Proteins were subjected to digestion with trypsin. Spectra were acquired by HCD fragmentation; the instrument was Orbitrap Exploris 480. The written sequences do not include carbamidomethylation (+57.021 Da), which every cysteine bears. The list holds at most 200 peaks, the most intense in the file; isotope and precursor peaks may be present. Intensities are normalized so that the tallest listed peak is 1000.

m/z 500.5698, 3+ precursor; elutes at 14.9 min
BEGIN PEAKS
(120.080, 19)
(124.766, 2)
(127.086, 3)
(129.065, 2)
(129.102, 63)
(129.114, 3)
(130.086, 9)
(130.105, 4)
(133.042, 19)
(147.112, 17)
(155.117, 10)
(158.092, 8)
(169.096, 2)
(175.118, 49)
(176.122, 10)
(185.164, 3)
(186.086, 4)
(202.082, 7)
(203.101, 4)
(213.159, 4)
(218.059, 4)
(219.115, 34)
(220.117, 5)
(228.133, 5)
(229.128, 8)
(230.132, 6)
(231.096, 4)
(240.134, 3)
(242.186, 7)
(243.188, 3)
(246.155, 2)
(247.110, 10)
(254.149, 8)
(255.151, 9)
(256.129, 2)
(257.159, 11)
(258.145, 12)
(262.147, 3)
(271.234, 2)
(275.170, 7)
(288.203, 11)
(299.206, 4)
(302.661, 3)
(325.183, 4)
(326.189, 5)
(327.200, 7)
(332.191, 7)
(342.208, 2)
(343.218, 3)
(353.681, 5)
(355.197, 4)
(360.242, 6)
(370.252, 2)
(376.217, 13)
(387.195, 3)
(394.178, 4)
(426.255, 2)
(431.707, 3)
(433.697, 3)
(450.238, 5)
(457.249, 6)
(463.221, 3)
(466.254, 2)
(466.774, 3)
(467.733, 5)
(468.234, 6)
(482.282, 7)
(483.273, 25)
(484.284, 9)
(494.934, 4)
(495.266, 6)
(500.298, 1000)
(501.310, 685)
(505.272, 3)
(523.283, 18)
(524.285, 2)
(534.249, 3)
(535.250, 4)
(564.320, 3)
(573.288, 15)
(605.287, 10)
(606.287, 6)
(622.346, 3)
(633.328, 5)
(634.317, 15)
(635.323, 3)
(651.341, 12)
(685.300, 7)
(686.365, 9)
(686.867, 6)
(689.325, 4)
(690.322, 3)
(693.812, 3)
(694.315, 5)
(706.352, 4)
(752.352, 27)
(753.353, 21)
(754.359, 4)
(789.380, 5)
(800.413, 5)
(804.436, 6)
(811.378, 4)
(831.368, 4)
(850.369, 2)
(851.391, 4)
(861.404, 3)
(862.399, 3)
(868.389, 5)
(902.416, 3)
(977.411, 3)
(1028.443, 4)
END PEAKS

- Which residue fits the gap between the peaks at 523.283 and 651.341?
  They sit 128.058 apart, and that matches glutamine (Q) (residue mass 128.059).

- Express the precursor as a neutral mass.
  1498.688 Da. Working: subtract the proton mass 1.00728 from the m/z, then multiply by 3.

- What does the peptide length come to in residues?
  It has 12 residues.

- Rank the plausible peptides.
  LKTECGCQFTQK
Certainty: near certain, 99%

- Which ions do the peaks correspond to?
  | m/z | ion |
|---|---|
| 120.080 | Imm-F |
| 129.102 | y1-H2O |
| 130.086 | y1-NH3 |
| 130.105 | y1-H2O M+1 |
| 133.042 | Imm-C(cam) |
| 147.112 | y1 |
| 228.133 | b4-NH3^2+ |
| 242.186 | b2 |
| 243.188 | b2 M+1 |
| 257.159 | y2-H2O |
| 258.145 | y2-NH3 |
| 262.147 | y4^2+ |
| 275.170 | y2 |
| 376.217 | y3 |
| 505.272 | y4-H2O |
| 523.283 | y4 |
| 524.285 | y4 M+1 |
| 633.328 | y5-H2O |
| 634.317 | y5-NH3 |
| 635.323 | y5-NH3 M+1 |
| 651.341 | y5 |
| 685.300 | y11-NH3^2+ |
| 689.325 | b6 |
| 690.322 | b6 M+1 |
| 693.812 | y11^2+ |
| 811.378 | y6 |
| 850.369 | y7-H2O |
| 868.389 | y7 |
| 977.411 | b8 |